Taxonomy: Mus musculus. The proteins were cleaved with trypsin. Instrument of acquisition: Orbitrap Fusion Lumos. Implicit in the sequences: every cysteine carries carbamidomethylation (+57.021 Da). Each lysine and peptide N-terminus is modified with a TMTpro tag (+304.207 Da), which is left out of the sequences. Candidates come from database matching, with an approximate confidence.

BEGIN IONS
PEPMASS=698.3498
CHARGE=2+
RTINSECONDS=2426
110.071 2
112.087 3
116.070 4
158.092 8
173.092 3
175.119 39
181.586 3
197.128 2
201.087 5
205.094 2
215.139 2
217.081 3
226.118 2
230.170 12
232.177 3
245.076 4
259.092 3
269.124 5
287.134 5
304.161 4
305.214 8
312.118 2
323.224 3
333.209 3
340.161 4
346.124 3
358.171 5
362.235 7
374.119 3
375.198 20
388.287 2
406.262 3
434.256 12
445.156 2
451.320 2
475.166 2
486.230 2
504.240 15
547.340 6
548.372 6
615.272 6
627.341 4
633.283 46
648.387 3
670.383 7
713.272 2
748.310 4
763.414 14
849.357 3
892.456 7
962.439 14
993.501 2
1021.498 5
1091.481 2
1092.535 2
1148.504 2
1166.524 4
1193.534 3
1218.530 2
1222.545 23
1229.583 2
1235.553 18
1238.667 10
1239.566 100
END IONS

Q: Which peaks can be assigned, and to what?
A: 175.119 = y1; 304.161 = y2; 375.198 = y3; 504.240 = y4; 633.283 = y5; 748.310 = y6; 849.357 = y7; 962.439 = y8; 434.256 = b1; 547.340 = b2; 648.387 = b3; 763.414 = b4; 892.456 = b5; 1021.498 = b6; 1092.535 = b7; 158.092 = y1-NH3; 287.134 = y2-NH3; 358.171 = y3-NH3; 486.230 = y4-H2O; 615.272 = y5-H2O; 406.262 = a1; 993.501 = a6; 173.092 = int. EA-CO; 197.128 = int. LT-H2O; 201.087 = int. EA; 215.139 = int. LT; 217.081 = int. TD; 245.076 = int. DE; 259.092 = int. EE; 346.124 = int. TDE; 374.119 = int. DEE; 445.156 = int. DEEA; 475.166 = int. TDEE; 112.087 = R-NH3 immonium; 305.214 = tag ion

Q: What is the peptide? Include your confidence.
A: ELTDEEAER
Confidence: secure

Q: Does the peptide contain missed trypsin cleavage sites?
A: There are none.